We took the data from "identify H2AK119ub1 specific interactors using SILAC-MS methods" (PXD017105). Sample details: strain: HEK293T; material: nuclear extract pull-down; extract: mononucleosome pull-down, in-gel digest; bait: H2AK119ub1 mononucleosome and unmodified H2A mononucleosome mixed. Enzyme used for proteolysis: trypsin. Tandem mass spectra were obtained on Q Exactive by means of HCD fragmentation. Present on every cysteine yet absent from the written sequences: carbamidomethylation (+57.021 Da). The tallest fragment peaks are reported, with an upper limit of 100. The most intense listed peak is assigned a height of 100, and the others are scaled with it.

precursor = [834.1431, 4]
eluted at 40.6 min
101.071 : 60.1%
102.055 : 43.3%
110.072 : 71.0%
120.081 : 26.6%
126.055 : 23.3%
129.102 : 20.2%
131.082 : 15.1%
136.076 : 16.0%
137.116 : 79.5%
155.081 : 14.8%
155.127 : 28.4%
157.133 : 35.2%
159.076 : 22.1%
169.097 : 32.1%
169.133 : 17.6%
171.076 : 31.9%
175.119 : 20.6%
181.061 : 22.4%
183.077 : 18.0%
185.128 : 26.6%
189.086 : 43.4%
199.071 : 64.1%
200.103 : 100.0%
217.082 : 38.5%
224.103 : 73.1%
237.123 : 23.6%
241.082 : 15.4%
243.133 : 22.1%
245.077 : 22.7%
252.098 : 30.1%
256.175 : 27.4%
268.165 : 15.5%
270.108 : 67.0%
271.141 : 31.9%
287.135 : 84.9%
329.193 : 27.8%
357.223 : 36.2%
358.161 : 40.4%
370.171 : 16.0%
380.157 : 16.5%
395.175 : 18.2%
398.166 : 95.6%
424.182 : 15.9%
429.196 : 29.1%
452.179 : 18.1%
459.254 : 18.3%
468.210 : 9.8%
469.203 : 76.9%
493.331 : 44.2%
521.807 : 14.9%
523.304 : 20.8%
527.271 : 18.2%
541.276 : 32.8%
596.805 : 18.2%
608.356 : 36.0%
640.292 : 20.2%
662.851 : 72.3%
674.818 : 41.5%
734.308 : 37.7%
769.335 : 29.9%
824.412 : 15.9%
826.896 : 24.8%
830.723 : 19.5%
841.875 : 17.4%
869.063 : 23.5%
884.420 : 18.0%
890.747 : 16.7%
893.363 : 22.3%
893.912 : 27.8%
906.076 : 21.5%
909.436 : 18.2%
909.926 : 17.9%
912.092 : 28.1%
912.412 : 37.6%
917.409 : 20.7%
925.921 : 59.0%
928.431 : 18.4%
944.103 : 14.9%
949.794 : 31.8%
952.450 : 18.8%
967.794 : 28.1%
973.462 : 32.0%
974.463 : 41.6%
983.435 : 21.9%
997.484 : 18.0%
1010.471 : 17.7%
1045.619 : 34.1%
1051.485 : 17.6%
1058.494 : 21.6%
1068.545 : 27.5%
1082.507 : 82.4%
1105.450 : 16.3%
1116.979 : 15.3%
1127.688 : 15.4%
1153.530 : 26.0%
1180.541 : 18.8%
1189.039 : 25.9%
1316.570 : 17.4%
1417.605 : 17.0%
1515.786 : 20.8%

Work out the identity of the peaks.
155.13	y1 +K[Label:13C(6)15N(2)]
256.18	y2 +T
357.22	y3 +T
493.33	y4 +K[Label:13C(6)15N(2)]
608.36	y5 +D
1058.49	y9
1316.57	y11 +EE
841.88	y15(2+)
925.92	y17(2+) +PA
983.44	y18(2+) +D
1051.49	y19(2+) +K[Label:13C(6)15N(2)]
1153.53	y21(2+) +GF
1189.04	y22(2+) +A
830.72	y23(3+) +L
869.06	y24(3+) +D
912.09	y25(3+) +E
949.79	y26(3+) +I
973.46	y27(3+) +A
217.08	b2 +ES
137.12	y1-H2O
769.34	y13-NH3(2+)
917.41	y17-NH3(2+)
1180.54	y22-NH3(2+)
199.07	b2-H2O
270.11	b3-H2O
398.17	b4-H2O
469.20	b5-H2O
1010.47	b10-H2O
102.06	a1
189.09	a2
200.10	internal AAG
271.14	internal AQA
287.14	internal SAQ
358.16	internal IED
429.20	internal AIED
101.07	Imm-Q
110.07	Imm-H
120.08	Imm-F

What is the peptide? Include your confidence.
ESAQAIEDLAGFK[Label:13C(6)15N(2)]DPAAGHTEESM[Oxidation]TDDK[Label:13C(6)15N(2)]TTK[Label:13C(6)15N(2)]
Probability correct: 0.99

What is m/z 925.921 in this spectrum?
The m/z 925.921 peak is y17(2+), meaning the last 17 residues (PAAGHTEESMTDDKTTK), charge 2+.

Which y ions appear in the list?
y1, y2, y3, y4, y5, y9, y11, y15, y17, y18, y19, y21, y22, y23, y24, y25, y26 and y27.